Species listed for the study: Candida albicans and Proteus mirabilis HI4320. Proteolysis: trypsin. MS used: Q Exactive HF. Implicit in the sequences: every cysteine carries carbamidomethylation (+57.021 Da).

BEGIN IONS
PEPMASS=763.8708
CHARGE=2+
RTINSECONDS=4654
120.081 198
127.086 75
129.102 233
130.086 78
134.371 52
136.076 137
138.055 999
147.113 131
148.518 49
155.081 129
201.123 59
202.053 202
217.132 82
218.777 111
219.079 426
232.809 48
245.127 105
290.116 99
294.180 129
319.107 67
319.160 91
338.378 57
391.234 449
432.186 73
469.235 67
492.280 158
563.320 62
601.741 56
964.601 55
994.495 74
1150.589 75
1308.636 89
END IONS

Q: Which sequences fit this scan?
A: AM[+15.9949]ASGVSACLATPFK, probability 0.99

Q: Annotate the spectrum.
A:
imm F 120.081
y1-H2O 129.102
y1-NH3 130.086
y1 147.113
b2-CH4SO 155.081
internal-PF-CO 217.132
b2 219.079
internal-PF 245.127
b3 290.116
y2 294.180
internal-SAC 319.107
y3 391.234
internal-SACL 432.186
y4 492.280
y5 563.320
y9 994.495
y11 1150.589

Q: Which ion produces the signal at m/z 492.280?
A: The peak at m/z 492.280 comes from y4, that is, the last 4 residues (TPFK), charge 1+.

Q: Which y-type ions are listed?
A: y1, y2, y3, y4, y5, y9 and y11.

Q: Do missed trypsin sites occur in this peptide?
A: None.